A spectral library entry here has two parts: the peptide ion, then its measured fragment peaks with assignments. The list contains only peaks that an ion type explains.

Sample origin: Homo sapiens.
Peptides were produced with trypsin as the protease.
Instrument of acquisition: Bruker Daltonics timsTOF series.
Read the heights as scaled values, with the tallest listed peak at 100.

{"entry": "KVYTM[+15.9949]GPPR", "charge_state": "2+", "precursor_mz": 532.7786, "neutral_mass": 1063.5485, "peaks": [[272.171, 5, "y2"], [337.667, 12, "y6(2+)"], [410.193, 8, "y7-H2O(2+)"], [426.241, 25, "y4"], [500.780, 68, "prec-CH4SO(2+)"], [511.220, 6, "int(VYTM[+15.9949])"], [524.263, 44, "prec-NH3(2+)"], [573.280, 23, "y5"], [622.292, 5, "b5-NH3"], [674.324, 28, "y6"], [773.393, 93, "y7-CH4SO"], [837.390, 100, "y7"], [872.460, 19, "y8-CH4SO"], [936.459, 32, "y8"]]}
P(correct): 99%